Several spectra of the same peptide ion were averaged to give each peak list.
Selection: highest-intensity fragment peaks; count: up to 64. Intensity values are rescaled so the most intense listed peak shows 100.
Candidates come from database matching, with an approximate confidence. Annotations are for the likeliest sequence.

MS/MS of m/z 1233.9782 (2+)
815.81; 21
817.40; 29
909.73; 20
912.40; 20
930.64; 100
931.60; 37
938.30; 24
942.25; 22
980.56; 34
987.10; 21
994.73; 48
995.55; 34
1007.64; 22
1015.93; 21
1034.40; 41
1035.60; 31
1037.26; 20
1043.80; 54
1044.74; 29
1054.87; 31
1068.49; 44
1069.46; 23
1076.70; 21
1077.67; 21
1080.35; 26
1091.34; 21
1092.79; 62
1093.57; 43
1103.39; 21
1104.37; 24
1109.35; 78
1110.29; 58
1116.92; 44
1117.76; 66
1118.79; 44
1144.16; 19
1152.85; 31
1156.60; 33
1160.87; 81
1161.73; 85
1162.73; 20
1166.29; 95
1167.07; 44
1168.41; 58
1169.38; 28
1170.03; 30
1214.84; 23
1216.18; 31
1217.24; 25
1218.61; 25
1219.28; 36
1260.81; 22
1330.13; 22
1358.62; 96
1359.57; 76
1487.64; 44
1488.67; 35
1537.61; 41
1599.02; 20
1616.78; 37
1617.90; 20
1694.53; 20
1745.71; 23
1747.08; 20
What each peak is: 1109.35 is y9; 1537.61 is y13; 817.40 is b6; 1358.62 is b11; 1487.64 is b12 +E; 1616.78 is b13 +E; 1745.71 is b14 +E; 1091.34 is y9-H2O; 912.40 is b7-H2O; 1034.40 is b9-H3PO4; 1260.81 is b11-H3PO4; 1035.60 is b9-H3PO4 iso1; 1110.29 is y9 iso1; 1359.57 is b11 iso1; 1488.67 is b12 iso1; 1617.90 is b13 iso1
Call: (me2)-SRS(ph)C(cam)FALSDLIEEEDDDDDQ [fairly confident, 85%] or something unlisted [doubtful, 15%]
PTMs: dimethylation on the N-terminus, phosphorylation on S3 and carbamidomethylation on C4
Molecular formula: C96H148N25O47PS
Calculated monoisotopic mass: 2465.9418 Da
Cleavages seen: 6 of 19
Protein: Protein OXIDATIVE STRESS 3 LIKE 4 (O3L4, Q8L9W8)
Location: 221-240

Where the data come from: The sample under study is from Arabidopsis thaliana. The technique used to fragment the peptides was CID. Fragments were measured at unit resolution, so match them within 0.5 m/z.